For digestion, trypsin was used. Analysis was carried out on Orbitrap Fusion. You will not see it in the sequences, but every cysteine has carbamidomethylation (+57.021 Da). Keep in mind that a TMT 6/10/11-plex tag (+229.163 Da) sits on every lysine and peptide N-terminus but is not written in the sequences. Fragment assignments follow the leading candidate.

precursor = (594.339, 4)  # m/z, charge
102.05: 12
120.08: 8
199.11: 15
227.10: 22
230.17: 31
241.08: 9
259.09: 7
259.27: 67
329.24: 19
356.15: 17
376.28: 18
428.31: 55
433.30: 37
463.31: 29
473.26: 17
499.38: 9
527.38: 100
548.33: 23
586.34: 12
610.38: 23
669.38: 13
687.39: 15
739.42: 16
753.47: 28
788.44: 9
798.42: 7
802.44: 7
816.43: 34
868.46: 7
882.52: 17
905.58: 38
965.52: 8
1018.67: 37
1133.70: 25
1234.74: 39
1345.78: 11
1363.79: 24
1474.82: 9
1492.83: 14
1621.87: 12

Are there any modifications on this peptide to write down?
Yes, this peptide carries deamidation on N13.

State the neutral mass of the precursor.
First m/z − 1.00728, then × 4: 2373.327 Da.

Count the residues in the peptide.
Number of residues: 15.

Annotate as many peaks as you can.
376.28  y1 +K
433.30  y2 +G
548.33  y3 +N[+0.9840]
905.58  y4 +K
1018.67  y5 +I
1133.70  y6 +D
1234.74  y7 +T
1363.79  y8 +E
1492.83  y9 +E
1621.87  y10 +E
329.24  b1 +V
428.31  b2 +V
527.38  b3 +V
753.47  b5 +PE
882.52  b6 +E
1345.78  y8-H2O
1474.82  y9-H2O
965.52  y13-NH3 2+
499.38  a3
199.11  int. PE-CO
227.10  int. PE
241.08  int. EE-H2O
259.09  int. EE
356.15  int. PEE
102.05  immonium E
230.17  cleaved tag

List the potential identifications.
VVVPEEEETDIKN[+0.9840]GK - 99%

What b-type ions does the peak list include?
b1, b2, b3, b5 and b6.

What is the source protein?
Transcription termination/antitermination protein NusG (nusG, Q06795), residues 38 to 52.

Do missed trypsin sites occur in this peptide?
It contains 1, located after K12.

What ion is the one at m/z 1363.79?
The peak at m/z 1363.79 is the ion y8, which here means the last 8 residues (ETDIKNGK), charge 1+.